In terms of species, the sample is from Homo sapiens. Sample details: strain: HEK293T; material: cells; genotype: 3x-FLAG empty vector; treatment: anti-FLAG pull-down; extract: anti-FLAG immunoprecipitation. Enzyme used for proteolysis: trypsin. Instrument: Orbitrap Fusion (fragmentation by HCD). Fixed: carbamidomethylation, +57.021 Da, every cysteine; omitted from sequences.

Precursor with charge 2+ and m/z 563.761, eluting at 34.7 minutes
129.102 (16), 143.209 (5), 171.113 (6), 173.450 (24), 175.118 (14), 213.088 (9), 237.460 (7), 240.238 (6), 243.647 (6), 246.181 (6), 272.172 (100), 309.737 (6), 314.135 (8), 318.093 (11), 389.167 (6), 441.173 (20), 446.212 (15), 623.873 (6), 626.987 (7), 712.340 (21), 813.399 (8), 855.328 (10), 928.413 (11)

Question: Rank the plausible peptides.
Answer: {"TPDTPNNDPR": "99%"}

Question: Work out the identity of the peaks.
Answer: 171.113 [a2]; 175.118 [y1]; 213.088 [internal PD]; 272.172 [y2]; 314.135 [b3]; 441.173 [internal PNND]; 712.340 [y6]; 928.413 [y8]

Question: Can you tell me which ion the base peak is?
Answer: m/z 272.172 is identified as y2, representing the last 2 residues (PR), charge 1+.

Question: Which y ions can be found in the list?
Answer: y1, y2, y6 and y8.